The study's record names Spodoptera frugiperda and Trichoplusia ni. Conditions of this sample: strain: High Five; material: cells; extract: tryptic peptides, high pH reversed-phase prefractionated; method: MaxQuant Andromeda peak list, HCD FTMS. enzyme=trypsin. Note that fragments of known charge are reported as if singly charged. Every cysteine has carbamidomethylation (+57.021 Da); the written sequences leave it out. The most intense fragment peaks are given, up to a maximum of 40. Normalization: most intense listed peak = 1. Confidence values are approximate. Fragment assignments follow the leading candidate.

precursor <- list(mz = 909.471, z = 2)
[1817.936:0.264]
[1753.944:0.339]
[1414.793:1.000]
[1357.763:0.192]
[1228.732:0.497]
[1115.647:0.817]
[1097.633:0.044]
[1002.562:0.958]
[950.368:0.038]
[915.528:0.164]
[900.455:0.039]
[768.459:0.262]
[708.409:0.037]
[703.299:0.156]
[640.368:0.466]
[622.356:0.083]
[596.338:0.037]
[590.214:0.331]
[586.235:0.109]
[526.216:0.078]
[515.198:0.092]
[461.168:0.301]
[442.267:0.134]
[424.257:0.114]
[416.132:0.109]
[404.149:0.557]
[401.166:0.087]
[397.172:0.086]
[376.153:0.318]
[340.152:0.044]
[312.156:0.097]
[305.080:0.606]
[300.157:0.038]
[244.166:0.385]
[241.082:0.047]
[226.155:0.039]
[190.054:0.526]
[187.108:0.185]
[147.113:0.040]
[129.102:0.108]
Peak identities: {"147.113": "y1 +K", "244.166": "y2 +P", "442.267": "y4 +PT", "640.368": "y6 +PT", "768.459": "y7 +K", "915.528": "y8 +F", "1002.562": "y9 +S", "1115.647": "y10 +L", "1228.732": "y11 +L", "1357.763": "y12 +E", "1414.793": "y13 +G", "190.054": "b1 +(ac)-M(ox)", "305.080": "b2 +D", "404.149": "b3 +V", "461.168": "b4 +G", "590.214": "b5 +E", "703.299": "b6 +L", "129.102": "y1-H2O", "226.155": "y2-H2O", "424.257": "y4-H2O", "622.356": "y6-H2O", "1097.633": "y10-H2O", "241.082": "b2-CH4SO", "340.152": "b3-CH4SO", "397.172": "b4-CH4SO", "526.216": "b5-CH4SO", "376.153": "a3", "1817.936": "parent", "300.157": "GEL internal", "401.166": "DVGE internal"}
Best match: (ac)-M(ox)DVGELLSFKPTPTPK [near certain]
Mods: acetylation on the N-terminus and oxidation on M1
Elemental formula: C82H132N18O26S
Monoisotopic mass: 1816.9281 Da
Intensity explained: 89%
Cleavages seen: 13 of 15
Measured neutral mass: 1816.927 Da
Order not fixed by the main ion series: P11-T12, P13-T14